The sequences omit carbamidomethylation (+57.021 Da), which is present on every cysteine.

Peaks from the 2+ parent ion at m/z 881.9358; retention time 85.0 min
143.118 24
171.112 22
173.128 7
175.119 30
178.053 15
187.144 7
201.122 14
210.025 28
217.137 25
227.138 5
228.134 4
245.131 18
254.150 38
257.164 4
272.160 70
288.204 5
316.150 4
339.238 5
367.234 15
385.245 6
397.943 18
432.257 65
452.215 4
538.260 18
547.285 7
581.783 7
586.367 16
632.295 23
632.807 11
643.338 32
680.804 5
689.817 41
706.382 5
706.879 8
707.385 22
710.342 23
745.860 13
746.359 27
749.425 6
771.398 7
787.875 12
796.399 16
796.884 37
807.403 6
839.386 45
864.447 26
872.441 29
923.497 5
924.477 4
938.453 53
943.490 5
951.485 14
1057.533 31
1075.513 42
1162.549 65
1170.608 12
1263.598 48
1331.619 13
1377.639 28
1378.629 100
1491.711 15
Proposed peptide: GITIN[Deamidated]TSHVEYDSAVR
Reliability: firm, 99%
Next best: none in contention
PTMs: deamidation on N5
Precursor error: +2.1 ppm
Backbone bonds with an ion: 12 of 15
Organism: Pseudomonas aeruginosa
Neutral mass: 1761.857 Da
Ions assigned:
143.118	a2
171.112	b2
175.119	y1
254.150	b3-H2O
257.164	y2-NH3
272.160	b3
367.234	b4-H2O
385.245	b4
432.257	y4
538.260	y9++
547.285	y5
581.783	y10++
632.295	y11++
680.804	y12-H2O++
689.817	y12++
710.342	y6
746.359	y13++
787.875	y14-H2O++
796.884	y14++
807.403	b8-H2O
839.386	y7
924.477	b9
938.453	y8
1075.513	y9
1162.549	y10
1263.598	y11
1331.619	b12
1378.629	y12
1491.711	y13

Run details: The origin of the sample is Pseudomonas aeruginosa PAO1. The sample: strain: PAO1; material: cell lysate; medium: iron-starvation medium. Peptides were generated by digestion with trypsin. Instrument used: Q Exactive.